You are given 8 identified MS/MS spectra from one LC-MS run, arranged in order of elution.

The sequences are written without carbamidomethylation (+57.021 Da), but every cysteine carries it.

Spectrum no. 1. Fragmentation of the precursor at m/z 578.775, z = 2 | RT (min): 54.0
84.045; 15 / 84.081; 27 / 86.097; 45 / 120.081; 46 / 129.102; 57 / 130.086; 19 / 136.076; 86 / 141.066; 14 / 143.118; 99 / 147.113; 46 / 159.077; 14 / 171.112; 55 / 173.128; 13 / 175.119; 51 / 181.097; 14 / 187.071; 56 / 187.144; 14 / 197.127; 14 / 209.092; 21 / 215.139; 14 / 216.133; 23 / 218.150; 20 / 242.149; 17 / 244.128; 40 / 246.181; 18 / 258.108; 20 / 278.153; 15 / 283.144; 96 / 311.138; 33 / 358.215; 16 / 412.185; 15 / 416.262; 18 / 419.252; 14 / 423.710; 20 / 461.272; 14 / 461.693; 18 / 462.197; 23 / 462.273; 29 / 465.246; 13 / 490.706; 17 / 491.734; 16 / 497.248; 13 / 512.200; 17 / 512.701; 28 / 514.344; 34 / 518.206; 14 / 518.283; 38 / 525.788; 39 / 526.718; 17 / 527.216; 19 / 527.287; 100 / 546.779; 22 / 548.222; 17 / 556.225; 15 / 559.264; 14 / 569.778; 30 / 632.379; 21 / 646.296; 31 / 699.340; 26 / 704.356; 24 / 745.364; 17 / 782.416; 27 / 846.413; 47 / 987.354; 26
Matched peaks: {"147.113": "y1 +K", "559.264": "y4 +HQM(+15.99)", "646.296": "y5 +S", "745.364": "y6 +V", "846.413": "y7 +T", "423.710": "y7(2+)", "497.248": "y8(2+) +F", "311.138": "b2 +YF", "412.185": "b3 +T", "129.102": "y1-18", "130.086": "y1-17", "782.416": "y7-64", "465.246": "y8-64(2+)", "283.144": "a2", "546.779": "precursor-64(2+)", "84.045": "imm Q-17", "84.081": "imm K-17", "120.081": "imm F", "136.076": "imm Y"}
Best hit: YFTVSHQM(+15.99)K 98%

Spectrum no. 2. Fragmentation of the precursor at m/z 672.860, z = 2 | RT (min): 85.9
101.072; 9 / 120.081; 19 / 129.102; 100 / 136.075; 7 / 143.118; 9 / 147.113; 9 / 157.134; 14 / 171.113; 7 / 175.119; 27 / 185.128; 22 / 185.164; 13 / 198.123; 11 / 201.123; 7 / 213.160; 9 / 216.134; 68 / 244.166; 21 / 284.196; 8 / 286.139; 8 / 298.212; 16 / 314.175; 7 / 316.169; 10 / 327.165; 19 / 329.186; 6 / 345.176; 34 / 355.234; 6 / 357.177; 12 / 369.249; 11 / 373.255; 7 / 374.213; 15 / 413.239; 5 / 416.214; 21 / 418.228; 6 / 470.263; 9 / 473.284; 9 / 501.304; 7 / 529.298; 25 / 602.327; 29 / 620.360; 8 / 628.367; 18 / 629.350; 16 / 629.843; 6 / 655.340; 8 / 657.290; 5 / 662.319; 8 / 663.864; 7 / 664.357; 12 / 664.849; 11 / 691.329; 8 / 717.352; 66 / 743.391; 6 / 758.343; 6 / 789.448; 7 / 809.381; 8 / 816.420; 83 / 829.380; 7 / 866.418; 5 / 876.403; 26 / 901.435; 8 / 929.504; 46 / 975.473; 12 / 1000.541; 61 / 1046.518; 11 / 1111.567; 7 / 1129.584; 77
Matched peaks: {"175.119": "y1 +R", "374.213": "y3 +AQ", "473.284": "y4 +V", "602.327": "y5 +E", "717.352": "y6 +D", "816.420": "y7 +V", "929.504": "y8 +L", "1000.541": "y9 +A", "1129.584": "y10 +E", "216.134": "b2 +SK", "345.176": "b3 +E", "416.214": "b4 +A", "529.298": "b5 +L", "628.367": "b6 +V", "743.391": "b7 +D", "1111.567": "y10-18", "198.123": "b2-18", "327.165": "b3-18", "501.304": "a5", "143.118": "int(VA-28)", "157.134": "int(AL-28)", "171.113": "int(VA)", "185.128": "int(AL)", "185.164": "int(LV-28)", "213.160": "int(LV)", "284.196": "int(ALV)", "413.239": "int(EALV)", "101.072": "imm Q"}
Best hit: SKEALVDEVAQR 99%

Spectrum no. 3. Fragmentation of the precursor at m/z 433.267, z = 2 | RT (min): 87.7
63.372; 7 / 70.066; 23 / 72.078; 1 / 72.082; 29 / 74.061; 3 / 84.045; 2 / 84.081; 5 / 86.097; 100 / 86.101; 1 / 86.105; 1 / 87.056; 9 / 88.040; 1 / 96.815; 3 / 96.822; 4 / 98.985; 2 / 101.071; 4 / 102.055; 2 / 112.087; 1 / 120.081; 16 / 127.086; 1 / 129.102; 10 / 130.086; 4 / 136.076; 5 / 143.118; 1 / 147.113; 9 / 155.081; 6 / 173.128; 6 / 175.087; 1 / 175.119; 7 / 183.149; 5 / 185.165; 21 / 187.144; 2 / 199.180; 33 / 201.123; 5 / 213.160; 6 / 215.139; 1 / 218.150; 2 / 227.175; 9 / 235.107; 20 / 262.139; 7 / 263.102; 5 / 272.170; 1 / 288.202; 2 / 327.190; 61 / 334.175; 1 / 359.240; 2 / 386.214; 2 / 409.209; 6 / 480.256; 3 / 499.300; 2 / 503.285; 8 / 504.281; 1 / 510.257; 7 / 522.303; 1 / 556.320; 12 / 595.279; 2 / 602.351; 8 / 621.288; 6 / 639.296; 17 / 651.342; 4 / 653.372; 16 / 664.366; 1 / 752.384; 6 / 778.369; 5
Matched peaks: {"175.119": "y1 +R", "272.170": "y2 +P", "386.214": "y3 +N", "499.300": "y4 +L", "556.320": "y5 +G", "653.372": "y6 +P", "327.190": "y6(2+)", "213.160": "b2 +VL", "185.165": "a2", "127.086": "int(PG-28)", "155.081": "int(PG)", "70.066": "imm P", "72.082": "imm V", "86.097": "imm L/I", "87.056": "imm N", "112.087": "imm R-17"}
Best hit: VLPGLNPR 99%
Likely co-fragmented peptide: LLETFDK/2 at m/z 433.24, with y1 147.113, b2 227.175, y2 262.139, y3 409.209, y4 510.257, y5 639.296, y6 752.384

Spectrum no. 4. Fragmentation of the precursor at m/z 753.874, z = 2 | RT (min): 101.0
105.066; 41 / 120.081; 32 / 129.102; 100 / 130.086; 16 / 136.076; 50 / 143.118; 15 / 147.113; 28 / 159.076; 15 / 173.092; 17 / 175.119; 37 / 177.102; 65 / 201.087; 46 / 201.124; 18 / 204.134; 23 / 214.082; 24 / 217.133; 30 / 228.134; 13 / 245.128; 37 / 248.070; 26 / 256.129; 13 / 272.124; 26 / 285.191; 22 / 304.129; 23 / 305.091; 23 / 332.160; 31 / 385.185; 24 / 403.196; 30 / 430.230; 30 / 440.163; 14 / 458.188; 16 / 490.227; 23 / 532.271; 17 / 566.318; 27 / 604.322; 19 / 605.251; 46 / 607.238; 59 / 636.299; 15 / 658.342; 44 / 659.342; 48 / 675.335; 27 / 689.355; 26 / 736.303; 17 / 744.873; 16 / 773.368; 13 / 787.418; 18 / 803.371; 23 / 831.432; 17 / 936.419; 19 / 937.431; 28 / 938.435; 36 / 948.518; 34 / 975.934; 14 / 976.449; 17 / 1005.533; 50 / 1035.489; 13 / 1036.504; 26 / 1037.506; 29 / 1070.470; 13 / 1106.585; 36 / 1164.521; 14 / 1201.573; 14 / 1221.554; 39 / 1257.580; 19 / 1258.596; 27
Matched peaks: {"147.113": "y1 +K", "948.518": "y10", "1005.533": "y11 +G", "1106.585": "y12 +T", "201.087": "b2 +AE", "272.124": "b3 +A", "129.102": "y1-18", "130.086": "y1-17", "173.092": "a2", "744.873": "precursor-18(2+)", "120.081": "imm F"}
Best hit: AEAETGPSGVVFGGTK 90%

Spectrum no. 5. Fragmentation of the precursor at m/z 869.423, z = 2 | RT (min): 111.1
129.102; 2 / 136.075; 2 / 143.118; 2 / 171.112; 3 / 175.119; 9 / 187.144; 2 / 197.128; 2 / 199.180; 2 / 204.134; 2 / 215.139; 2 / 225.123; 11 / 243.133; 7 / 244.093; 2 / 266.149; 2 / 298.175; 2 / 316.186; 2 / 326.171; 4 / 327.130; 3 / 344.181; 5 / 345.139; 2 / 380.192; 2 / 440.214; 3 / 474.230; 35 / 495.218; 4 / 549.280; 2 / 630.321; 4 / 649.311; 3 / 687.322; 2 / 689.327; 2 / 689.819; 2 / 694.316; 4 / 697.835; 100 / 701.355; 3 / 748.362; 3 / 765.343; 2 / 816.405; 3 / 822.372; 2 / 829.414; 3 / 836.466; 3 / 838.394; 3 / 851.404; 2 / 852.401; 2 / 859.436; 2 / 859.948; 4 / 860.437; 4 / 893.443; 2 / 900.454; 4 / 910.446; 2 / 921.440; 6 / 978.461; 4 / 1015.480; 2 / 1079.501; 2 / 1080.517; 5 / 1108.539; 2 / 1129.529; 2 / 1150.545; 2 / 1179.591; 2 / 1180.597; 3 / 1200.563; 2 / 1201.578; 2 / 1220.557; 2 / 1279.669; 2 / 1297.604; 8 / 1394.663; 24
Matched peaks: {"175.119": "y1 +R", "474.230": "y4 +PSD", "630.321": "y6 +GV", "701.355": "y7 +A", "829.414": "y8 +Q", "900.454": "y9 +A", "1015.480": "y10 +D", "1129.529": "y11 +N", "1200.563": "y12 +A", "1297.604": "y13 +P", "649.311": "y13(2+)", "1394.663": "y14 +P", "697.835": "y14(2+)", "748.362": "y15(2+) +T", "243.133": "b2 +(+42.01)-SL", "344.181": "b3 +T", "838.394": "b8", "1108.539": "b11 +AQA", "689.327": "y14-17(2+)", "225.123": "b2-18", "326.171": "b3-18", "215.139": "a2", "316.186": "a3", "197.128": "int(VP)", "266.149": "int(PPA)", "380.192": "int(PPAN)", "495.218": "int(PPAND)"}
Best hit: (+42.01)-SLTPPANDAQAGVPSDR 99%

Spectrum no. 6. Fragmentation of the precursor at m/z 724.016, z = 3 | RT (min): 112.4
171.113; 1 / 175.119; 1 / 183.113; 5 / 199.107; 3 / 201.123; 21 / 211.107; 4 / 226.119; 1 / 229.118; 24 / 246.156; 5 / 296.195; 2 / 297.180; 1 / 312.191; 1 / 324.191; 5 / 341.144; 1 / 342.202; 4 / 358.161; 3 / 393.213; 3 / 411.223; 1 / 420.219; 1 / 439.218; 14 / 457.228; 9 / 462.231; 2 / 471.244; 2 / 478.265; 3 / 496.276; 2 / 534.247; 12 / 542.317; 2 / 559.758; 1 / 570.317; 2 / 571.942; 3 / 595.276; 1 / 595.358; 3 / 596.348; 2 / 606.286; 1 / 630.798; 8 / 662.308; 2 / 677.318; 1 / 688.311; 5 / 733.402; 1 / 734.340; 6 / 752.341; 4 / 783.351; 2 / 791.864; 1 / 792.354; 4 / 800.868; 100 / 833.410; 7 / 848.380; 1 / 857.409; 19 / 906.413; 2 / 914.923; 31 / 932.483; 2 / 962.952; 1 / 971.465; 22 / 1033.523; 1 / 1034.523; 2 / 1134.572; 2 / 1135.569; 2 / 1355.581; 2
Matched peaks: {"175.119": "y1 +R", "246.156": "y2 +A", "462.231": "y4 +SE", "662.308": "y6 +AE", "848.380": "y8 +GE", "559.758": "y10(2+) +NR", "595.276": "y11(2+) +A", "630.798": "y12(2+) +A", "688.311": "y13(2+) +D", "752.341": "y14(2+) +Q", "800.868": "y15(2+) +P", "857.409": "y16(2+) +L", "914.923": "y17(2+) +D", "971.465": "y18(2+) +I", "229.118": "b2 +EV", "342.202": "b3 +I", "457.228": "b4 +D", "570.317": "b5 +L", "962.952": "b18(2+)", "791.864": "y15-18(2+)", "792.354": "y15-17(2+)", "906.413": "y17-17(2+)", "211.107": "b2-18", "324.191": "b3-18", "439.218": "b4-18", "1034.523": "b10-18", "201.123": "a2", "542.317": "a5", "226.119": "int(PQ)", "341.144": "int(PQD)"}
Best hit: EVIDLPQDAANRGEAESEAR 99%

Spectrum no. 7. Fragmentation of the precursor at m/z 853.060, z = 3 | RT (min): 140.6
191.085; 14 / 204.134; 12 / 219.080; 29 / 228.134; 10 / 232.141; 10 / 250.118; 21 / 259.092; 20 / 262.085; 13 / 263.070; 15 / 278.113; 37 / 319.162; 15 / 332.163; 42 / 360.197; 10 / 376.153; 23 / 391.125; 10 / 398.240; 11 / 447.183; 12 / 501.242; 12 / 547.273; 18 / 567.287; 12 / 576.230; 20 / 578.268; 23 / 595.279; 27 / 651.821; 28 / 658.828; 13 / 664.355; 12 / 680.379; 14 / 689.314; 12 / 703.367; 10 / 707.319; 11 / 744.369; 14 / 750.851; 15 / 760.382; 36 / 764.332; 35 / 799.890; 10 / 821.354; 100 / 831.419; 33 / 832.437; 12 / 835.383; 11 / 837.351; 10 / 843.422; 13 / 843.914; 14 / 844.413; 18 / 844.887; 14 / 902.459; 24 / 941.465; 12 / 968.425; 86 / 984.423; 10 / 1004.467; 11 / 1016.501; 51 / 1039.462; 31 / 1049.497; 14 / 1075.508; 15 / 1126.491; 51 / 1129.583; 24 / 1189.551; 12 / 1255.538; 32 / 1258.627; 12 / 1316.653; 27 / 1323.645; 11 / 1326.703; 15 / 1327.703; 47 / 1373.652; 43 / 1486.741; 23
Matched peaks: {"360.197": "y3 +ANR", "578.268": "y5 +SM", "707.319": "y6 +E", "764.332": "y7 +G", "821.354": "y8 +G", "968.425": "y9 +F", "1039.462": "y10 +A", "1126.491": "y11 +S", "1255.538": "y12 +E", "263.070": "b2 +M(+15.99)D", "376.153": "b3 +L", "1004.467": "b9", "1075.508": "b10 +A", "1189.551": "b11 +N", "595.279": "b11(2+)", "651.821": "b12(2+) +L", "750.851": "b14-18(2+)"}
Best hit: M(+15.99)DLSKPSTQANLESAFGGESMANR 99%
Likely co-fragmented peptide: M(+15.99)AIDEINAAGGVEVDGK/2 at m/z 852.91, with y2 204.134, b2 219.080, y3 319.162, b3 332.163, y5 547.273, b5 576.230, b6 689.314, y8 760.382, y9 831.419, y10 902.459, y11 1016.501, y12 1129.583, y13 1258.627, y14 1373.652, y15 1486.741

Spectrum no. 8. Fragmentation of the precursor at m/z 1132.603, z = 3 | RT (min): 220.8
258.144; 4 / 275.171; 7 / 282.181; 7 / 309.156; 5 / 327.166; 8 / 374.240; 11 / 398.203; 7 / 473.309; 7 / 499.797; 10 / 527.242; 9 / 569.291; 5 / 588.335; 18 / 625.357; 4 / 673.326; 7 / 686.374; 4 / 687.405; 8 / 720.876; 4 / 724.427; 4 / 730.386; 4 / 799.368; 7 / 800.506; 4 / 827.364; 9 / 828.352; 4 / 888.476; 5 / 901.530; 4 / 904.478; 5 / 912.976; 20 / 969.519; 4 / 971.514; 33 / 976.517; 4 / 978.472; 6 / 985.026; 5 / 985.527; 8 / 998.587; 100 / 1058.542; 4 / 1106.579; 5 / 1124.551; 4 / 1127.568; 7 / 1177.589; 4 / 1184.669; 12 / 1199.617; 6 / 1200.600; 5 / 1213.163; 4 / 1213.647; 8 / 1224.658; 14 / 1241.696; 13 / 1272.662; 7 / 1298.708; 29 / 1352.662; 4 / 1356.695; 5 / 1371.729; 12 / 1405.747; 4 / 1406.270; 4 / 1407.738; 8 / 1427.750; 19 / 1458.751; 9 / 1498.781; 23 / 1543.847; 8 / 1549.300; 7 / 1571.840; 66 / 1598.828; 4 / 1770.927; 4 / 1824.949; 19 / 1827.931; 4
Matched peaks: {"275.171": "y2 +QK", "374.240": "y3 +V", "473.309": "y4 +V", "588.335": "y5 +D", "687.405": "y6 +V", "901.530": "y8 +TL", "998.587": "y9 +P", "499.797": "y9(2+)", "1184.669": "y10 +W", "1241.696": "y11 +G", "1298.708": "y12 +G", "1427.750": "y13 +E", "1498.781": "y14 +A", "1824.949": "y17 +PTQ", "912.976": "y17(2+)", "969.519": "y18(2+) +L", "686.374": "b7", "971.514": "b9 +ER", "1224.658": "b12 +PGV", "1371.729": "b13 +F", "1458.751": "b14 +S", "1571.840": "b15 +L", "985.026": "b19(2+)", "1106.579": "b22(2+) +EGG", "1199.617": "b23(2+) +W", "258.144": "y2-17", "282.181": "b3-18", "569.291": "b6-18", "720.876": "b14-18(2+)", "976.517": "b19-17(2+)", "1543.847": "a15", "309.156": "int(PTQ-18)", "327.166": "int(PTQ)", "398.203": "int(PTQA)", "527.242": "int(PTQAE)", "625.357": "int(PTLVDV)", "985.527": "b19(2+)+i"}
Best hit: VTVTGEVERPGVFSLPTQAEGGWPTLVDVVQK 99%

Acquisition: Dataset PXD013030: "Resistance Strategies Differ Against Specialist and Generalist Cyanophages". The sample: organism: Synechococcus; treatment: cyanophage infection. Enzyme used for proteolysis: trypsin. MS instrument: Q Exactive | fragmentation: HCD.